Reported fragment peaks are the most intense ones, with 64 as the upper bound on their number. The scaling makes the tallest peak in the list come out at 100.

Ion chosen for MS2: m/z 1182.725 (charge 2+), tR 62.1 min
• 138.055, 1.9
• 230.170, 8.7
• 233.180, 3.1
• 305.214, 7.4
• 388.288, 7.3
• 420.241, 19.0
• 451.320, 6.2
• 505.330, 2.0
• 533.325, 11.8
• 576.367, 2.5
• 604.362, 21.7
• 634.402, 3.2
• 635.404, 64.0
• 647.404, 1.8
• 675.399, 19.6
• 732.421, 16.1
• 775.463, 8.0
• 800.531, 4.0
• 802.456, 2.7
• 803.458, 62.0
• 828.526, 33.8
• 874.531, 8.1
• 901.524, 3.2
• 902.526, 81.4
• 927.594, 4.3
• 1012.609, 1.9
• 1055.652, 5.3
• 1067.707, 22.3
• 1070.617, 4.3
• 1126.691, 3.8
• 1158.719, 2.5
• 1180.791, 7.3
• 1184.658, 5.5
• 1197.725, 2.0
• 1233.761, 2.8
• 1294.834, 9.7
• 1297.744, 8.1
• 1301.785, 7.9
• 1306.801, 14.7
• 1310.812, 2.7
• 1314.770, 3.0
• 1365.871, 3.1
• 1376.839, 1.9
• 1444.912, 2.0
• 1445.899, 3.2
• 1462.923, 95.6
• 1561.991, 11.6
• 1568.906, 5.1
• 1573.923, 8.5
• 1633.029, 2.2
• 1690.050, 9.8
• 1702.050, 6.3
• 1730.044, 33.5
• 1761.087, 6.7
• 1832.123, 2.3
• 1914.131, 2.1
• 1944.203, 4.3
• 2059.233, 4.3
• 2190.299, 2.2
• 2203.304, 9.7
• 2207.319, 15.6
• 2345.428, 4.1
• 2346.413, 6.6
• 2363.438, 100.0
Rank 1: (+304.21)-DLAAGAVPANLK(+304.21)PSK(+304.21)
How sure: 99%
Intensity explained: 71%
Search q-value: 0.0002
Precursor neutral mass: 2363.435 Da
Residues the ladder does not order: P13-S14
Fragment matches: cleaved tag 305.214 | b1 420.241 | y1 451.320 | a2 505.330 | b2 533.325 | a3 576.367 | b3 604.362 | y3 635.404 | a4 647.404 | b4 675.399 | b5 732.421 | a6 775.463 | b6 803.458 | internal PANLK(+304.21) 828.526 | a7 874.531 | b7 902.526 | y4 1067.707 | b9 1070.617 | y5 1180.791 | b10 1184.658 | y6 1294.834 | b11 1297.744 | y7 1365.871 | y8-H2O 1444.912 | y8-NH3 1445.899 | y8 1462.923 | y9 1561.991 | y10 1633.029 | y11 1690.050 | a12 1702.050 | b12 1730.044 | y12 1761.087 | y13 1832.123 | b14 1914.131

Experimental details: The sample was obtained from Rattus norvegicus. enzyme=trypsin. Acquisition was done on Q Exactive HF.